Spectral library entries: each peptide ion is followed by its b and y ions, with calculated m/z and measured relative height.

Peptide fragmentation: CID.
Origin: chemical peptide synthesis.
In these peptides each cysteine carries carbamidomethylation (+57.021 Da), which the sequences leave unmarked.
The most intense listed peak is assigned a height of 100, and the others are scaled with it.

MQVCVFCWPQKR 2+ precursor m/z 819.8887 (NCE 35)
260.106 17 b2+
303.214 3 y2+
359.175 15 b3+
431.272 4 y3+
511.255 6 y7++
519.205 8 b4+
528.325 84 y4+
560.790 4 y8++
618.274 9 b5+
640.805 31 y9++
690.339 69 y10++
714.405 46 y5+
732.833 1 b11++
754.368 11 y11++
765.342 9 b6+
874.435 54 y6+
925.373 6 b7+
1021.504 100 y7+
1111.452 13 b8+
1120.572 34 y8+
1208.505 1 b9+
1280.603 41 y9+
1336.563 1 b10+
1379.671 24 y10+
1464.658 3 b11+
1507.730 1 y11+

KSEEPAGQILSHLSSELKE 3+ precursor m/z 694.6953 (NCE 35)
195.123 1 y3++
216.134 1 b2+
237.613 1 b4++
276.155 6 y2+
286.140 1 b5++
303.161 1 y5++
345.177 1 b3+
350.169 1 b7++
389.239 11 y3+
403.219 1 y7++
414.198 1 b8++
470.740 2 b9++
471.748 4 y8++
474.219 5 b4+
515.264 3 y9++
518.282 2 y4+
527.282 1 b10++
570.798 2 b11++
571.272 2 b5+
571.806 2 y10++
605.314 4 y5+
628.348 2 y11++
639.328 9 b12++
642.309 2 b6+
699.331 1 b7+
720.888 2 y13++
739.386 5 b14++
756.407 2 y14++
782.902 3 b15++
805.430 47 y7+
827.389 8 b8+
847.423 35 b16++
869.455 4 y16++
903.965 100 b17++
933.976 11 y17++
940.473 8 b9+
942.489 8 y8+
968.013 18 b18++
977.492 71 y18++
1029.521 12 y9+
1053.557 5 b10+
1140.589 4 b11+
1142.605 6 y10+
1255.689 1 y11+
1277.648 1 b12+
1383.748 1 y12+
1390.733 1 b13+
1440.769 1 y13+
1477.765 1 b14+
1511.806 1 y14+
1564.797 1 b15+
1608.859 1 y15+
1693.839 1 b16+
1737.902 1 y16+
1806.923 1 b17+

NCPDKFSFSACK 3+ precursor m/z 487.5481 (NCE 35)
147.113 1 y1+
154.075 1 y2++
189.594 1 y3++
233.110 1 y4++
275.081 15 b2+
306.644 2 y5++
307.143 1 y2+
308.131 1 b5++
350.160 1 y6++
372.134 1 b3+
378.181 3 y3+
381.666 1 b6++
423.694 1 y7++
425.182 3 b7++
465.213 8 y4+
487.161 1 b4+
487.742 1 y8++
498.716 1 b8++
542.232 1 b9++
545.255 1 y9++
577.750 1 b10++
593.782 100 y10++
612.281 4 y5+
615.255 1 b5+
657.766 1 b11++
673.797 2 y11++
699.313 2 y6+
762.324 1 b6+
846.381 1 y7+
849.356 1 b7+
974.476 1 y8+
996.424 1 b8+
1186.556 1 y10+

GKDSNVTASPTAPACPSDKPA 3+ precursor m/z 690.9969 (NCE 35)
301.151 1 b3+
307.661 4 y6++
315.203 4 y3+
351.674 1 b7++
387.193 1 b8++
387.676 15 y7++
388.183 15 b4+
423.195 1 y8++
430.230 3 y4+
430.709 3 b9++
471.721 85 y9++
479.235 2 b10++
502.226 1 b5+
507.240 15 y10++
517.262 3 y5+
529.759 7 b11++
557.763 10 y11++
565.278 27 b12++
601.294 10 b6+
606.290 23 y12++
614.314 44 y6+
649.323 25 b14++
649.806 25 y13++
702.342 4 b7+
729.338 24 b15++
735.848 11 y15++
773.379 11 b8+
774.345 24 y7+
785.383 1 y16++
821.380 2 b17++
842.404 2 y17++
845.382 7 y8+
860.411 20 b9+
878.894 9 b18++
942.435 100 y9+
942.941 100 b19++
943.433 81 y19++
957.464 1 b10+
991.468 1 b20++
1007.481 1 y20++
1013.472 5 y10+
1058.511 6 b11+
1114.520 2 y11+
1129.548 34 b12+
1211.573 3 y12+
1297.638 4 b14+
1298.604 4 y13+
1369.642 1 y14+
1457.669 1 b15+

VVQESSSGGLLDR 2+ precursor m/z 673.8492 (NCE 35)
199.144 3 b2+
290.146 19 y2+
327.203 19 b3+
359.198 1 y7++
402.714 1 y8++
403.230 35 y3+
446.230 3 y9++
456.245 19 b4+
510.751 1 y10++
516.314 12 y4+
543.277 20 b5+
573.336 32 y5+
574.781 100 y11++
624.315 9 y12++
630.309 72 b6+
630.357 72 y6+
717.341 60 b7+
717.389 60 y7+
774.363 12 b8+
804.421 58 y8+
831.384 7 b9+
891.453 64 y9+
944.468 21 b10+
1020.496 55 y10+
1057.552 18 b11+
1148.554 24 y11+
1172.579 7 b12+

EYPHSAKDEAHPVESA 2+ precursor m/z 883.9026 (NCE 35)
293.113 1 b2+
306.130 2 y3+
390.166 1 b3+
405.198 1 y4+
502.251 48 y5+
527.225 4 b4+
529.233 1 b9++
577.278 1 y11++
614.257 3 b5+
633.281 3 b11++
639.310 7 y6+
681.807 2 b12++
685.294 5 b6+
689.323 6 y13++
710.347 9 y7+
731.341 9 b13++
737.850 100 y14++
795.863 34 b14++
813.389 3 b7+
819.381 17 y15++
839.379 31 b15++
839.389 31 y8+
928.416 5 b8+
954.416 10 y9+
1057.458 7 b9+
1082.511 8 y10+
1128.496 7 b10+
1153.548 8 y11+
1240.580 12 y12+
1265.555 42 b11+
1362.607 1 b12+
1377.639 3 y13+
1461.676 1 b13+
1474.692 2 y14+

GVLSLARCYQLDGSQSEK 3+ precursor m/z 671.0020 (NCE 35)
246.127 1 y4++
270.181 7 b3+
276.155 1 y2+
318.153 1 y6++
349.221 1 b7++
357.213 8 b4+
363.187 9 y3+
429.237 4 b8++
432.209 16 y8++
470.297 12 b5+
491.246 6 y4+
510.768 11 b9++
541.334 9 b6+
574.798 75 b10++
578.278 18 y5+
631.340 60 b11++
635.299 57 y6+
657.785 9 y11++
688.853 32 b12++
697.436 9 b7+
717.364 11 b13++
735.836 27 y12++
750.326 90 y7+
760.880 5 b14++
771.354 100 y13++
824.909 9 b15++
827.896 42 y14++
857.466 11 b8+
863.411 84 y8+
868.425 7 b16++
871.412 77 y15++
927.954 55 y16++
932.947 5 b17++
977.489 1 y17++
991.469 17 y9+
1020.530 11 b9+
1148.588 12 b10+
1154.532 2 y10+
1261.672 1 b11+
1314.563 1 y11+

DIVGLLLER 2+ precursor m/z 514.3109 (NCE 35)
175.119 5 y1+
229.118 47 b2+
265.668 1 y4++
304.162 30 y2+
322.211 1 y5++
328.187 28 b3+
350.721 1 y6++
385.208 11 b4+
400.255 51 y7++
417.246 45 y3+
456.797 1 y8++
498.292 37 b5+
530.330 62 y4+
611.376 31 b6+
643.414 15 y5+
700.435 97 y6+
724.460 25 b7+
799.504 100 y7+
853.503 8 b8+
912.588 1 y8+

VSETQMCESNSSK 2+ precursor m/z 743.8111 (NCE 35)
234.145 4 y2+
316.150 2 b3+
321.177 9 y3+
326.151 1 y6++
406.166 1 y7++
417.198 10 b4+
435.220 13 y4+
471.686 1 y8++
522.252 64 y5+
535.716 4 y9++
545.257 19 b5+
586.240 14 y10++
651.294 63 y6+
676.297 25 b6+
694.277 31 y12++
811.325 87 y7+
836.328 11 b7+
942.366 100 y8+
965.370 21 b8+
1052.402 8 b9+
1070.424 34 y9+
1166.445 7 b10+
1171.472 40 y10+
1253.477 8 b11+
1300.514 8 y11+
1340.509 4 b12+
1387.546 2 y12+

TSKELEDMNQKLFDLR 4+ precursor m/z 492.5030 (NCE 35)
159.095 1 b3++
175.119 2 y1+
189.087 5 b2+
202.119 1 y3++
264.497 1 y6+++
275.653 3 y4++
280.158 2 b5++
288.203 72 y2+
307.184 1 y7+++
317.182 2 b3+
332.195 4 y5++
344.679 15 b6++
345.198 9 y8+++
388.878 10 y9+++
396.242 3 y6++
402.193 13 b7++
403.230 15 y3+
427.220 11 y10+++
435.543 2 b11+++
446.225 4 b4+
460.272 6 y7++
467.713 7 b8++
470.234 4 y11+++
473.238 6 b12+++
517.293 38 y8++
522.261 2 b13+++
524.734 4 b9++
550.298 21 y4+
559.309 7 b5+
560.603 21 b14+++
582.813 22 y9++
588.764 6 b10++
593.642 60 y14+++
598.298 1 b15+++
640.327 100 y10++
652.811 21 b11++
663.382 11 y5+
688.351 8 b6+
704.848 16 y11++
709.353 26 b12++
761.390 1 y12++
782.887 1 b13++
791.477 2 y6+
803.378 12 b7+
825.911 4 y13++
840.401 1 b14++
889.959 1 y14++
919.536 1 y7+
934.419 2 b8+
1033.579 1 y8+
1048.462 1 b9+
1164.619 1 y9+
1176.520 1 b10+
1304.615 1 b11+

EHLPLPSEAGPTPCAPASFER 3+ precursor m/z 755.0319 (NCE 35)
239.126 1 b4++
267.109 3 b2+
295.668 1 b5++
304.162 1 y2+
305.153 1 y5++
344.195 1 b6++
353.680 3 y6++
380.193 13 b3+
389.198 2 y7++
451.230 4 y3+
452.232 1 b8++
469.213 1 y8++
477.246 1 b4+
487.751 3 b9++
516.261 10 b10++
517.740 100 y9++
538.262 4 y4+
564.788 2 b11++
590.330 23 b5+
609.299 4 y5+
616.790 42 y11++
645.301 32 y12++
663.838 2 b13++
680.819 9 y13++
687.382 2 b6+
706.352 34 y6+
774.414 1 b7+
777.389 12 y7+
779.372 27 b15++
827.898 1 b16++
863.417 4 b17++
903.457 8 b8+
906.933 6 b18++
937.420 7 y8+
974.494 18 b9+
1031.516 27 b10+
1034.472 58 y9+
1044.988 3 b20++
1067.523 1 y20++
1128.568 1 b11+
1135.520 2 y10+
1229.616 25 b12+
1232.573 7 y11+
1289.594 3 y12+
1360.631 1 y13+
1486.699 1 b14+
1557.737 1 b15+